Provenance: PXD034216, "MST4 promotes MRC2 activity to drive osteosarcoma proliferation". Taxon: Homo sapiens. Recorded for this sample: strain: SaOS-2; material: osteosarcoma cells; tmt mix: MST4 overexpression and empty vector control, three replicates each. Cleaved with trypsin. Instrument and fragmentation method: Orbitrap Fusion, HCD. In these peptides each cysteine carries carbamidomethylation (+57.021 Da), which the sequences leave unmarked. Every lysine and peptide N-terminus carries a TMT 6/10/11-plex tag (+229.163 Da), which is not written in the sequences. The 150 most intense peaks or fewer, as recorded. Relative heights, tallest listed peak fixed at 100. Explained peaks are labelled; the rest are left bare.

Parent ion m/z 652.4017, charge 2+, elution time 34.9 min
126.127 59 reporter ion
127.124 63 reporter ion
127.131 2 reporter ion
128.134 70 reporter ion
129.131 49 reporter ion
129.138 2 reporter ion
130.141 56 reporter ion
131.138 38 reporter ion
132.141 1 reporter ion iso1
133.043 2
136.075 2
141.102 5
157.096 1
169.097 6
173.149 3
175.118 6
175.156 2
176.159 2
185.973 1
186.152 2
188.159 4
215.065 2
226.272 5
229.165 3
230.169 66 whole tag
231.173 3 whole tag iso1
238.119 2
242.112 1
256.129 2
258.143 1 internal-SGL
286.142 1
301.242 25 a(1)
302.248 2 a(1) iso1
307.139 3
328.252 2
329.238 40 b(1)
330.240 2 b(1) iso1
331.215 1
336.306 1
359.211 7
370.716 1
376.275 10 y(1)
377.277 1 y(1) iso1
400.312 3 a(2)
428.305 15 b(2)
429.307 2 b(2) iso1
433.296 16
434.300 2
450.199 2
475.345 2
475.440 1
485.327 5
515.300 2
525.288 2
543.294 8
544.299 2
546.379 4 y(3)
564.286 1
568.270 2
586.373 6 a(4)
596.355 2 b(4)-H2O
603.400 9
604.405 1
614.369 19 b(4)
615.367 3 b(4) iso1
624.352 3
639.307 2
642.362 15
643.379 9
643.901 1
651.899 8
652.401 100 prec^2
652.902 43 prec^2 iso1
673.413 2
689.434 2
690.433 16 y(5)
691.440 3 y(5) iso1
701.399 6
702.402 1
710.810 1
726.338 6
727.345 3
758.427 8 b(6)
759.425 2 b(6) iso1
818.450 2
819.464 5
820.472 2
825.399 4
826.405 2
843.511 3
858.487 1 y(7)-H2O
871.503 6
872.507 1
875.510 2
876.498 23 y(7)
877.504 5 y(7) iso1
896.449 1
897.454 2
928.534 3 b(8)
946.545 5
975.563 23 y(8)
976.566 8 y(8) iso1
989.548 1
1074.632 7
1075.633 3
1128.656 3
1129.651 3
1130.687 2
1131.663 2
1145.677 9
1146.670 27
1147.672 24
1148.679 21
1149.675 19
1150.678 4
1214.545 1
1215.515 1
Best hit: VVEGGSGLK
Match confidence: 35%
Next best: VVEGSGGLK (20%); VVGEGSGLK (20%); VVEGGSLGK (10%)